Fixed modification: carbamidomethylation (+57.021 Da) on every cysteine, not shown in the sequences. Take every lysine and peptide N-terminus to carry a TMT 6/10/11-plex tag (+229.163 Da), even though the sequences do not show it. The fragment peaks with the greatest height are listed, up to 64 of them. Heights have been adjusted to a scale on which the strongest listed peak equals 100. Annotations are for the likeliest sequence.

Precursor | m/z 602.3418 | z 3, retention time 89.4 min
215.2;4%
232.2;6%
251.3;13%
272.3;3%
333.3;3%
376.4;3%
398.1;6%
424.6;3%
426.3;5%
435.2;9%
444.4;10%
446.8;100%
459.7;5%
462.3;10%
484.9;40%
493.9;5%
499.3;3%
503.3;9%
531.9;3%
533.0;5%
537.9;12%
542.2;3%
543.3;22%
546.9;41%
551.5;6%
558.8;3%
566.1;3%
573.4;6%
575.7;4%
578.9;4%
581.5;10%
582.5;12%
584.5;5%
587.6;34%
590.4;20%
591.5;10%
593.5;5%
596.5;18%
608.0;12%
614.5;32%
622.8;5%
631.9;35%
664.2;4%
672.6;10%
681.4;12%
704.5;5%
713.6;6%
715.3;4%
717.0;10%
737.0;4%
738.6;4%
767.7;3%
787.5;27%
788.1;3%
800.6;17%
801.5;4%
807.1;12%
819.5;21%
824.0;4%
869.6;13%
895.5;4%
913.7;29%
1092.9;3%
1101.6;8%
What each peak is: 444.4 is y4; 543.3 is y5; 614.5 is y6; 713.6 is y7; 800.6 is y8; 913.7 is y9; 251.3 is b2++; 446.8 is b5++; 503.3 is b6++; 546.9 is b7++; 631.9 is b9++; 681.4 is b10++; 717.0 is b11++; 767.7 is b12++; 426.3 is y4-H2O; 537.9 is b7-H2O++; 587.6 is b8-H2O++; 672.6 is b10-H2O++; 807.1 is b13-H2O++; 801.5 is y8 iso1
ID: RDYIDISVAVATPR (0.99)
Calculated monoisotopic mass: 1804.0046 Da
Cleavages seen: 9 of 13
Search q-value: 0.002
Measured neutral mass: 1804.004 Da
Order not fixed by the main ion series: R1-D2, Y3-D5, P13-R14

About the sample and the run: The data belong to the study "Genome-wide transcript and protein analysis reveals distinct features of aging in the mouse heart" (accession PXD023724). Species sampled: Mus musculus. Conditions of this sample: strain: Diversity Outbred; material: heart; mixed in run: 10 mice of ages 6, 12 and 18 months, both sexes. The proteins underwent trypsin digestion. Recorded with CID fragmentation (instrument: Orbitrap Fusion). Low-resolution MS/MS; allow 0.5 m/z on fragment masses.